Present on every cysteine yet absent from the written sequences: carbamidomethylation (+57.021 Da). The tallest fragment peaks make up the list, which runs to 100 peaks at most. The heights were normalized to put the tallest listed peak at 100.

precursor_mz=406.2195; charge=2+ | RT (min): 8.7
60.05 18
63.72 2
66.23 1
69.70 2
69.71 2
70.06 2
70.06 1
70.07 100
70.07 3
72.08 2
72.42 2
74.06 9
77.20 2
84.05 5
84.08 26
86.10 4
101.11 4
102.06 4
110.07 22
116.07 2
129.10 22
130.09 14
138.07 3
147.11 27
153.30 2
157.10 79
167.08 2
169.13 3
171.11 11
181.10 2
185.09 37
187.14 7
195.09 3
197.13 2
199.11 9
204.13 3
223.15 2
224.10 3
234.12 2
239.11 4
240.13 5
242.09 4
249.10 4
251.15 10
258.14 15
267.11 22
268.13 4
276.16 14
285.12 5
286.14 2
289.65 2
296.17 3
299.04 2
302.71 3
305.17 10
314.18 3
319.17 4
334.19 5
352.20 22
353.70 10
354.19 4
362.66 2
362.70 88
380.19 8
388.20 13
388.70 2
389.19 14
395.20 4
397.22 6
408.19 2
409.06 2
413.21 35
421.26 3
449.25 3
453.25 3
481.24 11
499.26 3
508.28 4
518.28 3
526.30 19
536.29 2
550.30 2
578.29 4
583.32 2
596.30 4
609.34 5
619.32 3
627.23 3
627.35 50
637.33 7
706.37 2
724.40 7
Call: SPTLHEK
How sure: near certain
Error: +1.1 ppm; Cleavages seen: 6 of 6; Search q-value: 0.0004; Source protein: Fatty-acid and retinol-binding protein 1 (far-1, P34382); Residues: 81-87; Taxon: Caenorhabditis elegans; Observed mass: 810.424 Da
Marked peaks: imm. P at 70.07; y6++ at 362.70; a2 at 157.10; y5 at 627.35; b2 at 185.09; y3 at 413.21; y1 at 147.11; imm. K-NH3 at 84.08; int. TLH at 352.20; y1-H2O at 129.10; imm. H at 110.07; int. HE at 267.11; y4 at 526.30; a1 at 60.05; a3 at 258.14; y1-NH3 at 130.09; y2 at 276.16; int. TLHE at 481.24; int. PT-CO at 171.11; y5-H2O++ at 305.17; int. LH at 251.15; y6-H2O++ at 353.70; imm. T at 74.06; int. PT at 199.11; int. LHE at 380.19; y6 at 724.40; parent-H2O++ at 397.22; int. TLH-H2O at 334.19; imm. E-H2O at 84.05; y5-H2O at 609.34; int. HE-CO at 239.11; int. HE-H2O at 249.10; imm. L/I at 86.10; y6-NH3++ at 354.19; imm. E at 102.06; y4-H2O at 508.28; b3-H2O at 268.13; y3-H2O at 395.20; int. PTLHE at 578.29; imm. K at 101.11; y5++ at 314.18; int. PTLH at 449.25; b5-H2O at 518.28; b3 at 286.14; int. PT-H2O at 181.10; b5 at 536.29; int. LH-CO at 223.15; b2-H2O at 167.08

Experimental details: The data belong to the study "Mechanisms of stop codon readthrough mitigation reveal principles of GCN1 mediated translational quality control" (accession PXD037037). Organisms in this study: Caenorhabditis elegans and Homo sapiens. Peptides were produced with trypsin as the protease. Fragmentation: HCD; instrument: Q Exactive HF.